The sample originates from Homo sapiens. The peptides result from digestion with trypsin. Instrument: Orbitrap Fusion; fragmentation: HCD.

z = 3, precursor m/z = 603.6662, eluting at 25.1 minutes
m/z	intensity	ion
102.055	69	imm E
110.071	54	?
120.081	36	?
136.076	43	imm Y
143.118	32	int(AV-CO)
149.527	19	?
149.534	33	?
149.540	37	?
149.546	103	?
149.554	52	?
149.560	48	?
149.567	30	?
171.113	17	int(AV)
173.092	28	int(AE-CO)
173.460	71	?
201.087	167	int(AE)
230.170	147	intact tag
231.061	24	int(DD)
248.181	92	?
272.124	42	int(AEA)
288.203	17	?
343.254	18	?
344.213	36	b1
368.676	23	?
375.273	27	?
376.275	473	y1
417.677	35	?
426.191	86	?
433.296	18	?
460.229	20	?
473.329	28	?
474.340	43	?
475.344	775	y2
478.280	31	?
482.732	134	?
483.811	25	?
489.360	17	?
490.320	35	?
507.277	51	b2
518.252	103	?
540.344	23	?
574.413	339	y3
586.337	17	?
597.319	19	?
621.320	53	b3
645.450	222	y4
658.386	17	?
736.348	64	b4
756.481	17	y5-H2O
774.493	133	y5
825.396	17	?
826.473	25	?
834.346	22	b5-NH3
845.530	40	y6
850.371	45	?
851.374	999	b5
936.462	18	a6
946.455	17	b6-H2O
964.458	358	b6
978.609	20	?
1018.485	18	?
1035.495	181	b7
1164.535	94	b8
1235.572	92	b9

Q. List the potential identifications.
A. (+229.16)-NYNDDLAEAVVK(+229.16)
Confidence: high, 99%
Alternative assignments: n/a

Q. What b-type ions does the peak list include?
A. b1, b2, b3, b4, b5, b6, b7, b8 and b9.